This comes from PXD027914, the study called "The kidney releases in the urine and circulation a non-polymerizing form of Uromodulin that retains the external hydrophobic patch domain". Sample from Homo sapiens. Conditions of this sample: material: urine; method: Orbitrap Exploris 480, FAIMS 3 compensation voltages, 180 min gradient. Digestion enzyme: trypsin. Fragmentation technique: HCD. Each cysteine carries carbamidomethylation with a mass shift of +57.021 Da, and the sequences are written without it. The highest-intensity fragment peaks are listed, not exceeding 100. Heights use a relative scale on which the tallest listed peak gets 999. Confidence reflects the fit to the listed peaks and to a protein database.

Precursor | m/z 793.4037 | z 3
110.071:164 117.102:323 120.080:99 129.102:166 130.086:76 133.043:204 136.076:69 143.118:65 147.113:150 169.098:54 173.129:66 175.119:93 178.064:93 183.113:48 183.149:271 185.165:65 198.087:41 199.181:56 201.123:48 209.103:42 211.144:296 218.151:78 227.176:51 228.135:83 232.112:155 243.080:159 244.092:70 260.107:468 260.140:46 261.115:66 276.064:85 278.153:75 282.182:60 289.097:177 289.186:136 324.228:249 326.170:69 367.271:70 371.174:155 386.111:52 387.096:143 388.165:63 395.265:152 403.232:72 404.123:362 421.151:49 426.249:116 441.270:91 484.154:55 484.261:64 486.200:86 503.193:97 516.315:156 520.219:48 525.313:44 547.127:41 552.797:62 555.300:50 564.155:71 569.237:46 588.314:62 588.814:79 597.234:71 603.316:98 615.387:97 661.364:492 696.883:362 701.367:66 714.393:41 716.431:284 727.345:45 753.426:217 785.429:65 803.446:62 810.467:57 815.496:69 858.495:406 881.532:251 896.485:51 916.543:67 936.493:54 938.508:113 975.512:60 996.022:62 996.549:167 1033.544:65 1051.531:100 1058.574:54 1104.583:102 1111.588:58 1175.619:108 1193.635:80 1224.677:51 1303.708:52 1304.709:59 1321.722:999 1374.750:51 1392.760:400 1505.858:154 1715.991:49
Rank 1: VCQDCPLLAPLN(+0.98)DTRVVHAAK (confidence 0.99)
Molecular formula: C101H168N30O32S2; Error: +0.4 ppm; From protein: Alpha-2-HS-glycoprotein (AHSG, P02765); Residues: 145-165; Taxon: Homo sapiens; Measured neutral mass: 2377.189 Da; Order taken from the database: V1-C2, P6-L7, T14-V16
Peak identities: y12 1321.72, y12++ 661.36, b2 260.11, y16++ 858.50, y13 1392.76, internal CQD 404.12, y13++ 696.88, internal PL 211.14, internal PL-CO 183.15, y8 881.53, internal PLL 324.23, y14++ 753.43, C(cam) immonium 133.04, internal CQ 289.10, y9 996.55, y1-H2O 129.10, H immonium 110.07, a2 232.11, internal CPL 371.17, y14 1505.86, internal PLLA 395.27, y1 147.11, y3 289.19, y4 426.25, y17++ 938.51, y19-NH3++ 1051.53, b4 503.19, y8++ 441.27, internal DCPL 486.20, internal DC 276.06, y2 218.15, y1-NH3 130.09, internal CQDC 564.16, internal QD 244.09, internal PLN(+0.98) 326.17, internal CPLL 484.26, b3 388.17, y18++ 996.02, internal LAP 282.18, y12-NH3 1304.71, y10 1111.59, internal LL-CO 199.18, internal AP 169.10, y12-H2O 1303.71, y13-H2O 1374.75, internal LL 227.18, y11 1224.68, y16 1715.99, y2-NH3 201.12, y5 525.31, internal HA 209.10